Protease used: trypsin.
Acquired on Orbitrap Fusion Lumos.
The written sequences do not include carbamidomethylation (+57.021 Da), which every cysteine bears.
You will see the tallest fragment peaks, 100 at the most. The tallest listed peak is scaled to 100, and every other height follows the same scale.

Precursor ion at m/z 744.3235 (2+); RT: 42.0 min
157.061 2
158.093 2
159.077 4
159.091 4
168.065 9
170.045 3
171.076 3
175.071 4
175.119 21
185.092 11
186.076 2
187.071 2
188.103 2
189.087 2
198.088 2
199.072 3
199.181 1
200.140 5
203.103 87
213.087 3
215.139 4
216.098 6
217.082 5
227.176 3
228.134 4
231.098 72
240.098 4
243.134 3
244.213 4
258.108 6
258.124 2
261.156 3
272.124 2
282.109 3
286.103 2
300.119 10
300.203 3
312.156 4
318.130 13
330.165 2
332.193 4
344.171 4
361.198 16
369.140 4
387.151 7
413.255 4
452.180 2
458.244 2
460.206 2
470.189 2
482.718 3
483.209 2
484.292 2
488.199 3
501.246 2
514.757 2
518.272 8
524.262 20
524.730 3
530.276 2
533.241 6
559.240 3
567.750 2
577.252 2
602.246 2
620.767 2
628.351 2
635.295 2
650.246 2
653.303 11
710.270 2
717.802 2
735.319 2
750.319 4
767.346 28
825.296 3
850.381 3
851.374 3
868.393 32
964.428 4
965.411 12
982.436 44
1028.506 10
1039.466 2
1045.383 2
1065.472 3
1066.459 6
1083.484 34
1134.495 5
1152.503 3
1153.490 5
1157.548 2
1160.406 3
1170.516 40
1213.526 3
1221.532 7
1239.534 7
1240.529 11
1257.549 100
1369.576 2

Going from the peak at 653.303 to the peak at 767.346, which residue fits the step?
Spacing 114.043 -> asparagine (N), residue mass 114.043.

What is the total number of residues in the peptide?
Length: 12 residues.

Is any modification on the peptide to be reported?
None to report.

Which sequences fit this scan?
TESSTNTNEYWR (very high)

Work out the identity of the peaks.
y1 = 175.119; y2 = 361.198; y3 = 524.262; y4 = 653.303; y5 = 767.346; y6 = 868.393; y7 = 982.436; y8 = 1083.484; y9 = 1170.516; y10 = 1257.549; b2 = 231.098; b3 = 318.130; y1-NH3 = 158.093; y2-NH3 = 344.171; y4-H2O = 635.295; y5-NH3 = 750.319; y6-H2O = 850.381; y6-NH3 = 851.374; y7-H2O = 964.428; y7-NH3 = 965.411; y7-H2O++ = 482.718; y7-NH3++ = 483.209; y8-H2O = 1065.472; y8-NH3 = 1066.459; y8-H2O++ = 533.241; y9-H2O = 1152.503; y9-NH3 = 1153.490; y9-NH3++ = 577.252; y10-H2O = 1239.534; y10-NH3 = 1240.529; y10-NH3++ = 620.767; y11-NH3 = 1369.576; b2-H2O = 213.087; b3-H2O = 300.119; b4-H2O = 387.151; b5-H2O = 488.199; b6-H2O = 602.246; a2 = 203.103; precursor-H2O++ = 735.319; internal SS-H2O = 157.061; internal ST-H2O = 171.076; internal SS = 175.071; internal TN-CO = 188.103; internal ST = 189.087; internal TN-H2O = 198.088; internal ES-H2O = 199.072; internal TN = 216.098; internal ES = 217.082; imm(W) = 159.091